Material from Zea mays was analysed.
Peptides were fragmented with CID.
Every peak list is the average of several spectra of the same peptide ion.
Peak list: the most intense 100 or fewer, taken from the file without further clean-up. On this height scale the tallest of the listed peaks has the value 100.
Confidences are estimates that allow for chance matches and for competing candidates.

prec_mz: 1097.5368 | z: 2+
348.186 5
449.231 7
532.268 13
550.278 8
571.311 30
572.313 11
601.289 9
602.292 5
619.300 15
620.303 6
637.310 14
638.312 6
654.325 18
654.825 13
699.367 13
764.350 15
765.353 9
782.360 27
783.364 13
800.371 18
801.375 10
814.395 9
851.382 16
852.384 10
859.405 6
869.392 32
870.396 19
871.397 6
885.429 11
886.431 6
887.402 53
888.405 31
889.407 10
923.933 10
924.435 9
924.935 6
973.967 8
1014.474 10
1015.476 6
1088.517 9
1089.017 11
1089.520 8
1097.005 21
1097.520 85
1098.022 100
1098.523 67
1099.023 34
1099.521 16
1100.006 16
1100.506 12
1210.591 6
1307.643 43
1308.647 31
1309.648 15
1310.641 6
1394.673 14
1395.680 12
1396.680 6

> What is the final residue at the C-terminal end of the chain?
Arginine, symbol R.

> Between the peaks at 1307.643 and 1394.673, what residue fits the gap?
Here the gap is 87.030, a match for serine (S) with its residue mass of 87.032.

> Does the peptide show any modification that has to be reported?
No modifications to list.

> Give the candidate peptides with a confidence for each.
TFVTTSYSPPVEADGAPDALR (99%)

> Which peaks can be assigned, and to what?
1098.022: precursor++ isotope
1097.520: precursor++
1098.523: precursor++ 2nd isotope
887.402: b(8)+
1307.643: y(13)+
1099.023: precursor++ 3rd isotope
869.392: b(8)-H2O+
1308.647: y(13)+ isotope
888.405: b(8)+ isotope
571.311: y(5)+
782.360: b(7)-H2O+
870.396: b(8)-H2O+ isotope
800.371: b(7)+
654.325: y(13)++
1309.648: y(13)+ 2nd isotope
619.300: b(6)-H2O+
1394.673: y(14)+
637.310: b(6)+
654.825: y(13)++ isotope
532.268: b(5)-H2O+
783.364: b(7)-H2O+ isotope
699.367: y(7)+
1395.680: y(14)+ isotope
885.429: y(9)+
572.313: y(5)+ isotope
1089.017: precursor-H2O++ isotope
801.375: b(7)+ isotope
1014.474: y(10)+
889.407: b(8)+ 2nd isotope
923.933: y(18)++
814.395: y(8)+
1088.517: precursor-H2O++
924.435: y(18)++ isotope
1089.520: precursor-H2O++ 2nd isotope
550.278: b(5)+
449.231: b(4)+
620.303: b(6)-H2O+ isotope
871.397: b(8)-H2O+ 2nd isotope
638.312: b(6)+ isotope
924.935: y(18)++ 2nd isotope
1015.476: y(10)+ isotope
1210.591: y(12)+
1396.680: y(14)+ 2nd isotope
886.431: y(9)+ isotope
859.405: a(8)+
1310.641: y(13)+ 3rd isotope
348.186: b(3)+